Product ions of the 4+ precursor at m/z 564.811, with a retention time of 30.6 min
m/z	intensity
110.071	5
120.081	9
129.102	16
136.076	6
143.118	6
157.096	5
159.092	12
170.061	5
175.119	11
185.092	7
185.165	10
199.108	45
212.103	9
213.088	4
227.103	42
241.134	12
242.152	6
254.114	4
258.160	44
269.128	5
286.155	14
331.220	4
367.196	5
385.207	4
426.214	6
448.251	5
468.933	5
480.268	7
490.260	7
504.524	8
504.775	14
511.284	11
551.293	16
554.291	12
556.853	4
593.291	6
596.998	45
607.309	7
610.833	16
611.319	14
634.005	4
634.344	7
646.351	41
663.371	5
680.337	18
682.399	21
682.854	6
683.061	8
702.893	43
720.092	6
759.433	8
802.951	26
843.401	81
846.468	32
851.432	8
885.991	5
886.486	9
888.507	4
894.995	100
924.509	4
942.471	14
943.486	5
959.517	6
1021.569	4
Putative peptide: AGIPEPSSIIALQKPYMERR
Probability: 0.50
Next best: AGIPEPSSLIALQKPYMERR [0.50]
Precursor neutral mass: 2255.215 Da
Assigned peaks under the best match: 894.995 [y15++], 199.108 [int. PE-CO], 596.998 [y15+++], 702.893 [y11++], 227.103 [int. PE], 646.351 [y10++], 846.468 [y14++], 802.951 [y13++], 610.833 [y9++], 504.775 [y17++++ iso1], 554.291 [y8++], 175.119 [y1], 886.486 [y15-NH3++], 759.433 [y12++], 504.524 [y17++++], 185.092 [int. PS], 490.260 [y7++], 242.152 [b3], 959.517 [y16++], 136.076 [Imm-Y], 426.214 [y6++], 468.933 [y11+++], 885.991 [y15-H2O++], 157.096 [int. PS-CO], 385.207 [int. PSSI], 331.220 [y2]

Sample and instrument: Taxon: Akkermansia muciniphila ATCC BAA-835. Recorded for this sample: strain: MucT (ATCC BAA-835); material: cells; medium: basal medium; treatment: vehicle control; time: 21 h. The proteins underwent trypsin digestion. MS instrument: Orbitrap Exploris 480 | fragmentation: HCD.